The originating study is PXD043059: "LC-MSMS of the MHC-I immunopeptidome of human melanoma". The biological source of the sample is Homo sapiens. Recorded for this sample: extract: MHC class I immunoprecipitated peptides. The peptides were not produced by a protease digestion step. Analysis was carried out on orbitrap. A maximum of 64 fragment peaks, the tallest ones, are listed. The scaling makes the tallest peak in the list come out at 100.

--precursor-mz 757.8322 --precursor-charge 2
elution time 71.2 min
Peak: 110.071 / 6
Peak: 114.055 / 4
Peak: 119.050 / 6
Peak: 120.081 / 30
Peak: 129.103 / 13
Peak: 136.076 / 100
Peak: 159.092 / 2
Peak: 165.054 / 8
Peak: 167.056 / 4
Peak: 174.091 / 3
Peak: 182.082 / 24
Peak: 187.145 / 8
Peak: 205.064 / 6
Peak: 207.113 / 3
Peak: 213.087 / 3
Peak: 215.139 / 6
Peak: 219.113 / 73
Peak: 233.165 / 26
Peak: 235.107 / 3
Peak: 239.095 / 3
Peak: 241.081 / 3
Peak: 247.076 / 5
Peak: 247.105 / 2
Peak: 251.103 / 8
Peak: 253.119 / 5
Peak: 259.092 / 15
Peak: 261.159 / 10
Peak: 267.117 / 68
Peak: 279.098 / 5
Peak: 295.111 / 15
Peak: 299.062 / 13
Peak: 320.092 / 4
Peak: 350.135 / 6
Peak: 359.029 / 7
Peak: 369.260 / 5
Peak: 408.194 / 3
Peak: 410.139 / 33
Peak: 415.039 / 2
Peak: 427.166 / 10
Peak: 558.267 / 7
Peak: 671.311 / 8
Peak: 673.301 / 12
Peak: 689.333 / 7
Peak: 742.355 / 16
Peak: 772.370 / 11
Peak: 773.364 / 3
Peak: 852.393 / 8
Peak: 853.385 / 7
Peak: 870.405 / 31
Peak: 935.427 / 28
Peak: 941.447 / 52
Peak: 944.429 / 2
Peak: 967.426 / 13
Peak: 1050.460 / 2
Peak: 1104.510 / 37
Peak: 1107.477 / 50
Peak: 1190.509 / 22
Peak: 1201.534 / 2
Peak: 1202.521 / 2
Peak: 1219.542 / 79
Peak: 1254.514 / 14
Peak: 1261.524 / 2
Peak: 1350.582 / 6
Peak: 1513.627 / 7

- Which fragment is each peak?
  182.082 is y1, 558.267 is y4, 673.301 is y5, 772.370 is y6, 935.427 is y7, 1050.460 is y8, 1107.477 is y9, 1254.514 is y10, 261.159 is b2, 408.194 is b3, 1190.509 is y10-CH4SO, 233.165 is a2, 320.092 is internal M(ox)GD, 120.081 is F immonium, 136.076 is Y immonium

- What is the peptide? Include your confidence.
  LFM(ox)GDYVDRGYY (confidence 0.90)
Probable co-eluting peptide: YMDYAQARFDAY, charge 2, m/z 757.33; its peaks: 253.119 is y2, 295.111 is b2, 410.139 is b3, 742.355 is y6, 941.447 is y8, 1104.510 is y9, 1219.542 is y10, 1350.582 is y11